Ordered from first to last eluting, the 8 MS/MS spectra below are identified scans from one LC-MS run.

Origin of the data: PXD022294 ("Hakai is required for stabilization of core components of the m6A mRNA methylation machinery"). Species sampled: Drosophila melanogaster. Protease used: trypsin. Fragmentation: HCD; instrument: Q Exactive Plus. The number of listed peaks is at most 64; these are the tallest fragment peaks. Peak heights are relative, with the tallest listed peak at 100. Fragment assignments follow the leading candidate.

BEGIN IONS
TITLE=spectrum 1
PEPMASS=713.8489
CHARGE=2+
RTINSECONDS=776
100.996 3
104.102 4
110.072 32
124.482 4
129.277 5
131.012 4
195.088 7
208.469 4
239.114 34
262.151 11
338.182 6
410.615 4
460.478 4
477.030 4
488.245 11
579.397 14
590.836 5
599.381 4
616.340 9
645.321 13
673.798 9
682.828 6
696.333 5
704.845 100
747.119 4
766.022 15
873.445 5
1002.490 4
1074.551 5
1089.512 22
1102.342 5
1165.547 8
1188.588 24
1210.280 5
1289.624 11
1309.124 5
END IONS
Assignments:
m/z 262.151: y2 +SR
m/z 488.245: y4 +PE
m/z 616.340: y5 +K
m/z 873.445: y7 +QE
m/z 1002.490: y8 +E
m/z 1089.512: y9 +S
m/z 1188.588: y10 +V
m/z 1289.624: y11 +T
m/z 645.321: y11^2+
m/z 239.114: b2 +HT
m/z 338.182: b3 +V
m/z 1165.547: b10
m/z 704.845: precursor-18^2+
m/z 110.072: immonium H
Peptide: HTVSEQEKPESR [99%]
Molecular formula: C58H95N19O23; Explained intensity: 70%; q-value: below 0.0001

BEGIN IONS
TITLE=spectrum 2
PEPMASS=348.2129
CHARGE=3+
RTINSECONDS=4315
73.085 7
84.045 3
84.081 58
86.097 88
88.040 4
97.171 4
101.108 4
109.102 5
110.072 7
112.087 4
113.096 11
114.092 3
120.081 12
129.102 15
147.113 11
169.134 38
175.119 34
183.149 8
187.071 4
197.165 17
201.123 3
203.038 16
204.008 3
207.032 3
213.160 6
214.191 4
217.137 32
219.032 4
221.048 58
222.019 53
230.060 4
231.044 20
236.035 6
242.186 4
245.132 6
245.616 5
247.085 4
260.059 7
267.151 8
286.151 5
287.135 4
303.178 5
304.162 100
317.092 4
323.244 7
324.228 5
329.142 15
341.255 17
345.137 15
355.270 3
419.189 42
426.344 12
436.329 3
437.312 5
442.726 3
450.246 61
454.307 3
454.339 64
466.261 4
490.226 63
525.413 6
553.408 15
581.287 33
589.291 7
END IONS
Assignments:
m/z 175.119: y1 +R
m/z 304.162: y2 +E
m/z 419.189: y3 +D
m/z 490.226: y4 +A
m/z 245.616: y4^2+
m/z 589.291: y5 +V
m/z 242.186: b2 +KL
m/z 341.255: b3 +V
m/z 454.339: b4 +L
m/z 553.408: b5 +V
m/z 286.151: y2-18
m/z 287.135: y2-17
m/z 323.244: b3-18
m/z 324.228: b3-17
m/z 436.329: b4-18
m/z 437.312: b4-17
m/z 101.108: a1
m/z 214.191: a2
m/z 426.344: a4
m/z 525.413: a5
m/z 187.071: internal AD
m/z 213.160: internal LV
m/z 84.045: immonium E-18
m/z 84.081: immonium K-17
m/z 86.097: immonium L/I
m/z 88.040: immonium D
m/z 112.087: immonium R-17
Peptide: KLVLVADER [99%]
Molecular formula: C46H83N13O14; Explained intensity: 53%; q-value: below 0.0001

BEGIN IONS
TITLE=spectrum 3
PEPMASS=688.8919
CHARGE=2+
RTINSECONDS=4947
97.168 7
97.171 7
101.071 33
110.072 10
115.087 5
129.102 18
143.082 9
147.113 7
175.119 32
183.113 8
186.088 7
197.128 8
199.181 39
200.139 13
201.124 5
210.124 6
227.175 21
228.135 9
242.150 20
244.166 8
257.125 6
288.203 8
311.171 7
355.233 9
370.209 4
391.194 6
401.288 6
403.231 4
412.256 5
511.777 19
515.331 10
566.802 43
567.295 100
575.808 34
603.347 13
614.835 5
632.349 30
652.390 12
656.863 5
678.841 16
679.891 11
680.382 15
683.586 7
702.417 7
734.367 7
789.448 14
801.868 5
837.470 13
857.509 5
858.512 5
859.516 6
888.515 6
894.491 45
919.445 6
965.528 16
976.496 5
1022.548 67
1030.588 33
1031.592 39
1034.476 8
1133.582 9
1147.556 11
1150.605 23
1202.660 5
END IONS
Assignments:
m/z 175.119: y1 +R
m/z 288.203: y2 +L
m/z 401.288: y3 +L
m/z 515.331: y4 +N
m/z 652.390: y5 +H
m/z 837.470: y7 +GQ
m/z 894.491: y8 +G
m/z 965.528: y9 +A
m/z 1022.548: y10 +G
m/z 511.777: y10^2+
m/z 1150.605: y11 +Q
m/z 575.808: y11^2+
m/z 632.349: y12^2+ +L
m/z 227.175: b2 +LL
m/z 355.233: b3 +Q
m/z 412.256: b4 +G
m/z 976.496: b10
m/z 1202.660: b12 +LL
m/z 1133.582: y11-17
m/z 567.295: y11-17^2+
m/z 199.181: a2
m/z 679.891: precursor-18^2+
m/z 680.382: precursor-17^2+
m/z 186.088: internal QG
m/z 200.139: internal NL-28
m/z 228.135: internal NL
m/z 242.150: internal LQ
m/z 257.125: internal QGA
m/z 370.209: internal LQGA
m/z 101.071: immonium Q
m/z 110.072: immonium H
Peptide: LLQGAGGQHNLLR [99%]
Molecular formula: C59H101N21O17; Explained intensity: 65%; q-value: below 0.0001

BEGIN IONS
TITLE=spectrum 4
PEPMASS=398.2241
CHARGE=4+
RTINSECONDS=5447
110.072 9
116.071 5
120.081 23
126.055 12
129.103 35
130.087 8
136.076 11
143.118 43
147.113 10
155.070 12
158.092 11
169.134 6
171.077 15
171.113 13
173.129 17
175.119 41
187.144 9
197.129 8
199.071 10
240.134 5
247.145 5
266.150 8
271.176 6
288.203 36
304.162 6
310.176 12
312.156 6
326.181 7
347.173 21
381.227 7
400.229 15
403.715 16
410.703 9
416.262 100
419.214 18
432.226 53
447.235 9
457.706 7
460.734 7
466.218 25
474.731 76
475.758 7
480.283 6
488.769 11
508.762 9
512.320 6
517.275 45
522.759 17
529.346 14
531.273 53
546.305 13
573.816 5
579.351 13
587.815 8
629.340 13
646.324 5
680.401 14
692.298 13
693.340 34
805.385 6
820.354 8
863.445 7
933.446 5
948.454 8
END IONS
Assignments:
m/z 175.119: y1 +R
m/z 288.203: y2 +L
m/z 416.262: y3 +Q
m/z 529.346: y4 +L
m/z 410.703: b6^2+
m/z 948.454: b7 +Q
m/z 474.731: b7^2+
m/z 531.273: b8^2+ +L
m/z 587.815: b9^2+ +L
m/z 158.092: y1-17
m/z 271.176: y2-17
m/z 512.320: y4-17
m/z 240.134: b2-17
m/z 466.218: b7-17^2+
m/z 522.759: b8-17^2+
m/z 136.076: immonium Y
Peptide: KQYDREQLLQLR [99%]
Molecular formula: C69H116N22O21; Explained intensity: 40%; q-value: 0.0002

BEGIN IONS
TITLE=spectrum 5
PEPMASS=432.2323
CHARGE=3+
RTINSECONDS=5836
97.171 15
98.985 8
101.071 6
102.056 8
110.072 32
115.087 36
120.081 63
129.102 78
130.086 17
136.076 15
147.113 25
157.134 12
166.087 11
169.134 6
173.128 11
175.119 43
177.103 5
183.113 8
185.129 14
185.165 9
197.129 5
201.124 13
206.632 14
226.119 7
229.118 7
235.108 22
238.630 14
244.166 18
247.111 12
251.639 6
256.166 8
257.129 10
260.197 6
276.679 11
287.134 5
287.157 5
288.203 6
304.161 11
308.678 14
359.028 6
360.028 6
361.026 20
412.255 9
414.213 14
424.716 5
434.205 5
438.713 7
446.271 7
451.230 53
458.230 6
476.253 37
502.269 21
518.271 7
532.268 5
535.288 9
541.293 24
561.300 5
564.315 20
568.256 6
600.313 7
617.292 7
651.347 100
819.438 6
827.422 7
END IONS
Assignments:
m/z 175.119: y1 +R
m/z 304.161: y2 +E
m/z 451.230: y3 +F
m/z 226.119: y3^2+
m/z 564.315: y4 +L
m/z 651.347: y5 +S
m/z 819.438: y7 +PA
m/z 476.253: b4
m/z 238.630: b4^2+
m/z 287.157: b5^2+ +P
m/z 287.134: y2-17
m/z 434.205: y3-17
m/z 412.255: b4-64
m/z 102.056: immonium E
m/z 120.081: immonium F
Peptide: TKVM(ox)PASLFER [99%]
Molecular formula: C57H95N15O17S; Explained intensity: 38%; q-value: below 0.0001

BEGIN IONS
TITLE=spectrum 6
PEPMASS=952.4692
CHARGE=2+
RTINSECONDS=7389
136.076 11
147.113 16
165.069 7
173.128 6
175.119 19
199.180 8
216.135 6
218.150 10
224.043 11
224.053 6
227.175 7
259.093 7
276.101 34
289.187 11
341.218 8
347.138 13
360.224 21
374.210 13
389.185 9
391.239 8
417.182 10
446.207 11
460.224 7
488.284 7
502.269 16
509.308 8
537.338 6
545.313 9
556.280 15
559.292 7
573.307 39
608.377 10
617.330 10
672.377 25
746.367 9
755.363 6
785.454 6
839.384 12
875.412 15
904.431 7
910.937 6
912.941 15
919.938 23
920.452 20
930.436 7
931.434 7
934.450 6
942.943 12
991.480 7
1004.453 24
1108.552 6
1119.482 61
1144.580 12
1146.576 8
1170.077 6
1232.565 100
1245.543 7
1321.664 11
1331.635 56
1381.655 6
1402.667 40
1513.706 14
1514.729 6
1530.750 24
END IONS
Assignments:
m/z 147.113: y1 +K
m/z 218.150: y2 +A
m/z 289.187: y3 +A
m/z 360.224: y4 +A
m/z 488.284: y5 +Q
m/z 617.330: y6 +E
m/z 746.367: y7 +E
m/z 875.412: y8 +E
m/z 1004.453: y9 +E
m/z 1119.482: y10 +D
m/z 1232.565: y11 +L
m/z 1331.635: y12 +V
m/z 1402.667: y13 +A
m/z 839.384: y15^2+ +M(ox)Q
m/z 227.175: b2 +LL
m/z 374.210: b3 +M(ox)
m/z 502.269: b4 +Q
m/z 573.307: b5 +A
m/z 672.377: b6 +V
m/z 785.454: b7 +L
m/z 1513.706: y14-17
m/z 509.308: b5-64
m/z 556.280: b5-17
m/z 608.377: b6-64
m/z 199.180: a2
m/z 545.313: a5
m/z 259.093: internal EE
m/z 276.101: internal M(ox)Q
m/z 347.138: internal M(ox)QA
m/z 389.185: internal LM(ox)Q
m/z 446.207: internal M(ox)QAV
m/z 460.224: internal LM(ox)QA
Peptide: LLM(ox)QAVLDEEEEQAAAK [99%]
Molecular formula: C80H134N20O31S; Explained intensity: 67%; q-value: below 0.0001

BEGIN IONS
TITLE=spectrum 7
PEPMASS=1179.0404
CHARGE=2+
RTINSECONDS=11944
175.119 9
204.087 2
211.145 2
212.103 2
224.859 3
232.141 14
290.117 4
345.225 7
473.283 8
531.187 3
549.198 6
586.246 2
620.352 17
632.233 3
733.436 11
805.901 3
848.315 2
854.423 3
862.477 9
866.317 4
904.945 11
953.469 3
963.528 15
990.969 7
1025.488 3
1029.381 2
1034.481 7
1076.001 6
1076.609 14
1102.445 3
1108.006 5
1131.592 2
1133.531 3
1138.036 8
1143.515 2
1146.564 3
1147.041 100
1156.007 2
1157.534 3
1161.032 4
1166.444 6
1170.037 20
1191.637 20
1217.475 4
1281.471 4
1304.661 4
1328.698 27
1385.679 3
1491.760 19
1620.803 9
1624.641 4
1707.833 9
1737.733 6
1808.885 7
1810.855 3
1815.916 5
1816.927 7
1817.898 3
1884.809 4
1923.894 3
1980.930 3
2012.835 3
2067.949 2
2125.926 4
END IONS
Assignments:
m/z 175.119: y1 +R
m/z 232.141: y2 +G
m/z 345.225: y3 +L
m/z 473.283: y4 +Q
m/z 620.352: y5 +F
m/z 733.436: y6 +L
m/z 862.477: y7 +E
m/z 963.528: y8 +T
m/z 1076.609: y9 +L
m/z 1191.637: y10 +D
m/z 1328.698: y11 +H
m/z 1491.760: y12 +Y
m/z 1620.803: y13 +E
m/z 1707.833: y14 +S
m/z 854.423: y14^2+
m/z 1808.885: y15 +T
m/z 904.945: y15^2+
m/z 1923.894: y16 +D
m/z 1980.930: y17 +G
m/z 990.969: y17^2+
m/z 2067.949: y18 +S
m/z 1034.481: y18^2+
m/z 1108.006: y19^2+ +M(ox)
m/z 1143.515: y20^2+ +A
m/z 290.117: b3 +AAM(ox)
m/z 549.198: b6 +SGD
m/z 866.317: b9 +TSE
m/z 1029.381: b10 +Y
m/z 1166.444: b11 +H
m/z 1281.471: b12 +D
m/z 1624.641: b15 +LTE
m/z 1737.733: b16 +L
m/z 1884.809: b17 +F
m/z 2012.835: b18 +Q
m/z 2125.926: b19 +L
m/z 1025.488: y18-18^2+
m/z 1076.001: y19-64^2+
m/z 531.187: b6-18
m/z 586.246: b7-64
m/z 632.233: b7-18
m/z 848.315: b9-18
m/z 1102.445: b11-64
m/z 1217.475: b12-64
m/z 1147.041: precursor-64^2+
m/z 1170.037: precursor-18^2+
Peptide: AAM(ox)SGDTSEYHDLTELFQLGR [99%]
Molecular formula: C100H153N27O37S; Explained intensity: 87%; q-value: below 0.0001

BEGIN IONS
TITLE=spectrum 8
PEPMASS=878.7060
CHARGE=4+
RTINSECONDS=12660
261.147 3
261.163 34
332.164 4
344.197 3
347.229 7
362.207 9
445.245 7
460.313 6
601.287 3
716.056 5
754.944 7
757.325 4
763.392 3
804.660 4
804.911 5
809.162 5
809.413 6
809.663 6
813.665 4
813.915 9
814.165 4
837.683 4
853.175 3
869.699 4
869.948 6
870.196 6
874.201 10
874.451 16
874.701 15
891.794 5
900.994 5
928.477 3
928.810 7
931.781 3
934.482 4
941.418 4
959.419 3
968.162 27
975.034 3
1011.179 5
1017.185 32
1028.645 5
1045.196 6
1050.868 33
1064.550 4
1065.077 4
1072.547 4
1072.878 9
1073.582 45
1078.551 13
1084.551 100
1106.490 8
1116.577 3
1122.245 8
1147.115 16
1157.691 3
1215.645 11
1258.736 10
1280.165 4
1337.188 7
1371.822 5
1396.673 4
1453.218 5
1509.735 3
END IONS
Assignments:
m/z 347.229: y3 +LSK
m/z 460.313: y4 +L
m/z 1028.645: y9
m/z 1157.691: y10 +E
m/z 1258.736: y11 +T
m/z 1371.822: y12 +L
m/z 754.944: y13^2+ +H
m/z 900.994: y15^2+ +YE
m/z 1073.582: y18^2+ +PTF
m/z 716.056: y18^3+
m/z 1147.115: y19^2+ +F
m/z 1215.645: y20^2+ +H
m/z 1280.165: y21^2+ +E
m/z 1337.188: y22^2+ +N
m/z 891.794: y22^3+
m/z 934.482: y23^3+ +Q
m/z 968.162: y24^3+ +T
m/z 1017.185: y25^3+ +F
m/z 1050.868: y26^3+ +T
m/z 1084.551: y27^3+ +T
m/z 813.665: y27^4+
m/z 1122.245: y28^3+ +L
m/z 261.163: b2 +FL
m/z 362.207: b3 +T
m/z 1065.077: y18-17^2+
m/z 344.197: b3-18
m/z 445.245: b4-18
m/z 601.287: b10-18^2+
m/z 874.201: precursor-18^4+
m/z 874.451: precursor-17^4+
m/z 813.915: y27^4+ 13C
m/z 814.165: y27^4+ 13C2
m/z 874.701: precursor-17^4+ 13C
Peptide: FLTTFTQNEHFPTFYEHLTEGERLILLSK [99%]
Molecular formula: C164H243N39O47; Explained intensity: 75%; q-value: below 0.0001